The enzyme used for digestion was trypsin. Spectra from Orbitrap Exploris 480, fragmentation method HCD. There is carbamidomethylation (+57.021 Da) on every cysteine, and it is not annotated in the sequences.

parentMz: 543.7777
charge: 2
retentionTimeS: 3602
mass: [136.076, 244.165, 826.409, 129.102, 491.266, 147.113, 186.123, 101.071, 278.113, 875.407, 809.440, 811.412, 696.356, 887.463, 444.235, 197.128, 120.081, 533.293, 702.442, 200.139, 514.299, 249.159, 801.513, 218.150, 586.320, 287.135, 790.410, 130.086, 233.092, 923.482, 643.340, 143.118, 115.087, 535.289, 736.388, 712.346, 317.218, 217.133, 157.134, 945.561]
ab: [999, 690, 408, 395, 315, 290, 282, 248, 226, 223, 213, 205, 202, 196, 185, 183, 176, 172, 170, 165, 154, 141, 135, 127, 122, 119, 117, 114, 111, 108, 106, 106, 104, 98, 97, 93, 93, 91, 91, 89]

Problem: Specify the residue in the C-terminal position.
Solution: K (lysine).

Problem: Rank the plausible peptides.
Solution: {"YNLYTDGLK": "98%"}

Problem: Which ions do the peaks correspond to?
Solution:
147.113	y1
317.218	y3
533.293	y5
696.356	y6
809.440	y7
923.482	y8
278.113	b2
129.102	y1-H2O
130.086	y1-NH3
136.076	Imm-Y
Likely also present: SNPFEPEIR [z=2] - y4 514.299, y5 643.340, y6 790.410, y7 887.463